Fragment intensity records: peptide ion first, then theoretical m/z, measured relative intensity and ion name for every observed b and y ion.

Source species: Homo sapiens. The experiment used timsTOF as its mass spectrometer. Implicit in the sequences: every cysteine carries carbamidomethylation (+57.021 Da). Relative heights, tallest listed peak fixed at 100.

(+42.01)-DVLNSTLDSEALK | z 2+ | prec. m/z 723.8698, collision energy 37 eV
547.309		85 "y5";
662.336		100 "y6";
672.320		43 "b6";
775.420		98 "y7";
785.404		6 "b7";
900.431		60 "b8";
963.499		46 "y9";
1077.542		20 "y10";
1300.627		43 "b12"

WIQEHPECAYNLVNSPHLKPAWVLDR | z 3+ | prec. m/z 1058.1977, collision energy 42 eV
428.229		17 "b3";
557.272		64 "b4";
617.856		59 "y10^2+";
666.383		100 "y11^2+";
694.331		63 "b5";
709.899		97 "y12^2+";
714.804		66 "b11^2+";
856.468		53 "y7";
969.944		18 "b16^2+";
984.562		22 "y8";
1240.131		82 "y21^2+";
1532.833		24 "y13"

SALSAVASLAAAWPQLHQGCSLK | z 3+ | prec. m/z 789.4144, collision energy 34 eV
359.193		39 "b4";
430.230		45 "b5";
564.281		49 "y5";
584.301		53 "y10^2+";
687.367		73 "b8";
692.340		66 "y6";
712.859		81 "y12^2+";
748.377		100 "y13^2+";
783.896		97 "y14^2+";
829.398		75 "y7";
840.438		52 "y15^2+";
871.488		36 "b10";
883.954		21 "y16^2+";
919.473		57 "y17^2+";
942.483		54 "y8";
942.525		53 "b11";
969.007		23 "y18^2+";
1004.525		67 "y19^2+";
1048.041		66 "y20^2+"

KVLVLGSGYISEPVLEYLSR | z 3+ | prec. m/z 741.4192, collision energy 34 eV
305.718		49 "b6^2+";
341.255		47 "b3";
375.235		75 "y3";
440.250		49 "y7^2+";
440.323		49 "b4";
488.777		65 "y8^2+";
538.298		63 "y4";
553.407		50 "b5";
610.429		70 "b6";
667.341		41 "y5";
672.382		57 "b13^2+";
697.461		19 "b7";
721.916		52 "b14^2+";
754.482		40 "b8";
778.458		100 "b15^2+";
780.425		41 "y6";
879.493		9 "y7";
917.545		55 "b9";
976.546		27 "y8";
1030.630		35 "b10";
1105.589		37 "y9";
1117.662		39 "b11";
1192.621		38 "y10";
1246.704		30 "b12";
1305.705		35 "y11"

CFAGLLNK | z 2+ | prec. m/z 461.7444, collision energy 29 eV
261.156		68 "y2";
308.106		100 "b2";
374.240		40 "y3";
379.143		54 "b3";
436.165		39 "b4";
487.324		43 "y4";
544.345		76 "y5";
615.382		75 "y6"

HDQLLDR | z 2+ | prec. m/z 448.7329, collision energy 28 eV
253.093		48 "b2";
381.152		27 "b3";
403.230		58 "y3";
494.236		100 "b4";
516.314		13 "y4";
607.320		26 "b5";
644.373		65 "y5";
722.347		35 "b6";
759.400		84 "y6"

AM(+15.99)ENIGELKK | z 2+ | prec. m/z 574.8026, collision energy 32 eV
348.122		60 "b3";
388.292		40 "y3";
462.165		35 "b4";
517.334		47 "y4";
574.356		15 "y5";
575.249		59 "b5";
687.440		100 "y6";
761.313		34 "b7";
801.483		20 "y7";
930.525		62 "y8"

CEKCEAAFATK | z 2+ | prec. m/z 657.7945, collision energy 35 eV
290.081		90 "b2";
418.175		80 "b3";
466.266		69 "y4";
537.303		18 "y5";
608.340		80 "y6";
737.383		100 "y7";
849.323		47 "b7";
897.413		31 "y8";
996.391		44 "b8";
1067.428		49 "b9"

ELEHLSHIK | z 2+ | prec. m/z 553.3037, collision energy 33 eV
260.197		82 "y2";
372.177		54 "b3";
397.256		72 "y3";
484.288		100 "y4";
509.235		39 "b4";
597.372		84 "y5";
622.320		46 "b5";
709.352		99 "b6";
734.431		71 "y6";
846.410		82 "b7";
863.473		99 "y7";
959.495		14 "b8"

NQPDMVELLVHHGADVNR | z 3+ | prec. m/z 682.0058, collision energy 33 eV
252.132		49 "y4^2+";
384.691		53 "y7^2+";
503.257		100 "y4";
559.297		68 "y10^2+";
574.294		23 "y5";
615.839		38 "y11^2+";
631.316		28 "y6";
680.360		70 "y12^2+";
729.894		58 "y13^2+";
768.375		12 "y7";
852.928		51 "y15^2+";
878.428		15 "b16^2+";
901.454		54 "y16^2+";
905.434		35 "y8";
1004.502		25 "y9"

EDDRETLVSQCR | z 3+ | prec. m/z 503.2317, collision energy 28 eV
430.193		34 "b7^2+";
463.208		56 "y3";
550.240		100 "y4";
645.247		34 "b5";
649.309		64 "y5";
746.295		12 "b6";
762.393		42 "y6";
859.379		23 "b7";
958.448		36 "b8"

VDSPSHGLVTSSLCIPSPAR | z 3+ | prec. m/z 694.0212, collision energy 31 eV
264.150		100 "y5^2+";
302.135		70 "b3";
343.209		44 "y3";
430.241		38 "y4";
527.294		91 "y5";
540.770		27 "b11^2+";
640.378		34 "y6";
720.843		29 "b14^2+";
777.385		57 "b15^2+";
793.384		22 "b8";
800.408		60 "y7";
869.427		38 "b17^2+";
892.452		37 "b9";
913.492		34 "y8";
933.481		32 "y18^2+";
990.994		35 "y19^2+";
993.500		50 "b10";
1167.564		34 "b12";
1188.604		31 "y11";
1440.679		13 "b14"

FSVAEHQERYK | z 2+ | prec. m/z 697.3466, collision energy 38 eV
334.176		24 "b3";
405.213		100 "b4";
534.256		28 "b5";
671.315		23 "b6";
860.437		22 "y6";
989.480		45 "y7";
1060.517		21 "y8"